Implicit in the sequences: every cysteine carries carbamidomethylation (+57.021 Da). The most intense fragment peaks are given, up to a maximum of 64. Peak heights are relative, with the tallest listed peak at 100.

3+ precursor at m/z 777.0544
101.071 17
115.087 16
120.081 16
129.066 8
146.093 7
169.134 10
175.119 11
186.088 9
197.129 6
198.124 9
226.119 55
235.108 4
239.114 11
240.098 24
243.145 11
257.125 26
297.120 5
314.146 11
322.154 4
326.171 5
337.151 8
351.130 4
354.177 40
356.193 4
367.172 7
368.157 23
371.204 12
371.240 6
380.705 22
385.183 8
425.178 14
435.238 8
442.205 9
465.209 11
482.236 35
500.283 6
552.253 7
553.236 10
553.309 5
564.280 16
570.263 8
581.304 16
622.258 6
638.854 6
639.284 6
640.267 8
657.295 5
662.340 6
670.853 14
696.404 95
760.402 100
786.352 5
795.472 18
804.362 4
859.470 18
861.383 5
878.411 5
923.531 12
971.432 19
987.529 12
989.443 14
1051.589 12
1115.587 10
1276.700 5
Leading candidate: QQQGQSFGQPQQQVPVEIM[Oxidation]R
Assignment confidence: 0.99
Modified residues: oxidation on M19; Elemental formula: C98H157N31O33S; Intensity explained: 89%; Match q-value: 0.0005; Residues the ladder does not order: P10-Q11, P15-V16
Marked peaks: 101.071 [a1], 120.081 [F immonium], 169.134 [int(VP-CO)], 175.119 [y1], 186.088 [int(QG)], 197.129 [int(VP)], 198.124 [int(QP-CO)], 226.119 [int(QP)], 235.108 [int(SF)], 239.114 [b2-H2O], 240.098 [b2-NH3], 257.125 [b2], 314.146 [int(QQG)], 322.154 [y2], 326.171 [int(PVE)], 354.177 [int(QPQ)], 356.193 [int(QQV)], 367.172 [b3-H2O], 368.157 [b3-NH3], 371.240 [y3-CH4SO], 380.705 [y6^2], 385.183 [b3], 425.178 [b4-NH3], 435.238 [y3], 442.205 [b4], 482.236 [int(QPQQ)], 500.283 [y4-CH4SO], 552.253 [b5-H2O], 553.236 [b5-NH3], 564.280 [y4], 570.263 [b5], 581.304 [int(PQQQV)], 638.854 [y11-CH4SO^2], 639.284 [b6-H2O], 640.267 [b6-NH3], 657.295 [b6], 662.340 [y11-NH3^2], 670.853 [y11^2], 696.404 [y6-CH4SO], 760.402 [y6], 786.352 [b7-H2O], 795.472 [y7-CH4SO], 804.362 [b7], 859.470 [y7], 861.383 [b8], 923.531 [y8-CH4SO], 971.432 [b9-H2O], 987.529 [y8], 989.443 [b9], 1051.589 [y9-CH4SO], 1115.587 [y9], 1276.700 [y11-CH4SO]

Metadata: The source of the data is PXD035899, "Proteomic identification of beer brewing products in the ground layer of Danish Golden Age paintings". Sample details: material: painting ground layer (canvas). Proteolysis was carried out with trypsin. Fragment spectra were generated by HCD and measured on Q Exactive HF.